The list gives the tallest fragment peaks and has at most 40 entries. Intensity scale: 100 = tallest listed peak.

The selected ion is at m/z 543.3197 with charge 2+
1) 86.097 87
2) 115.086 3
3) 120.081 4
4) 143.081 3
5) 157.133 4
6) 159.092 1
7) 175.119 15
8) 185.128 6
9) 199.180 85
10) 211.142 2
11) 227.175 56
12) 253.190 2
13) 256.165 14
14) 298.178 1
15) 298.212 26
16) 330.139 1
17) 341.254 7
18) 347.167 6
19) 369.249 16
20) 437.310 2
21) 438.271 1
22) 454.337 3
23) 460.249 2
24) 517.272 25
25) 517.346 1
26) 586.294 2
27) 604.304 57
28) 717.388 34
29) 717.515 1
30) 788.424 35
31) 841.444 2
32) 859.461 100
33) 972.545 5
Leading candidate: LLAALSGLGDR - 99%
Chemical formula: C47H84N14O15 | Intensity explained: 97% | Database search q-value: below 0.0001 | Precursor neutral mass: 1084.625 Da
What each peak is: imm L/I = 86.10, int(AA-CO) = 115.09, int(AA) = 143.08, int(LA-CO) = 157.13, y1 = 175.12, int(LA) = 185.13, a2 = 199.18, b2 = 227.18, int(LAA) = 256.17, b3 = 298.21, y3-NH3 = 330.14, a4 = 341.25, y3 = 347.17, b4 = 369.25, y4 = 460.25, y5 = 517.27, y6-H2O = 586.29, y6 = 604.30, y7 = 717.39, y8 = 788.42, y9-H2O = 841.44, y9 = 859.46, y10 = 972.55

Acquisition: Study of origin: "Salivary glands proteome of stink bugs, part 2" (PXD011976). Taxonomy: Nezara viridula. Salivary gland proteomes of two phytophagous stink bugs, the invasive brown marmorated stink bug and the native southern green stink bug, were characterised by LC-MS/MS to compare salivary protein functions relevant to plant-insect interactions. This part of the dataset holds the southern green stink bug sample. Experimental condition: material: salivary glands; sex and stage: mature female; extract: soluble protein extract, trypsin digest. Proteins were digested with trypsin. MS used: Q Exactive Plus.